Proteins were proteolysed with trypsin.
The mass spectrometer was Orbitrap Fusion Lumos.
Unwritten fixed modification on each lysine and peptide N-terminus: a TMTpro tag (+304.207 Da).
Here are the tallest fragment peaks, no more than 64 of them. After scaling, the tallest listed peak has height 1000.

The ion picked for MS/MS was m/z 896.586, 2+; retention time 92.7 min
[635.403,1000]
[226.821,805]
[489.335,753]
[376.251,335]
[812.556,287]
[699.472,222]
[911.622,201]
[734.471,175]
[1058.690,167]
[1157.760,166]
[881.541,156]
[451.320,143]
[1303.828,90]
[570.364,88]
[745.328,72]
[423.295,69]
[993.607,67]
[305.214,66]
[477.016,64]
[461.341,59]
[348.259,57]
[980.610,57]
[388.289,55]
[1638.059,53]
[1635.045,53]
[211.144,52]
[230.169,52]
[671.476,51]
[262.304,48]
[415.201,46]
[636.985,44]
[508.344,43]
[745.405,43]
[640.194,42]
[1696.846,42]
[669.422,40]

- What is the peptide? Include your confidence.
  {"ALPLLVFVPSK": "99%"}

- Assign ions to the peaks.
  451.32 [y1], 635.40 [y3], 734.47 [y4], 881.54 [y5], 980.61 [y6], 1303.83 [y9], 376.25 [b1], 489.34 [b2], 699.47 [b4], 812.56 [b5], 911.62 [b6], 1058.69 [b7], 1157.76 [b8], 348.26 [a1], 461.34 [a2], 671.48 [a4], 211.14 [internal LP], 423.30 [internal PLLV], 570.36 [internal PLLVF], 305.21 [whole tag]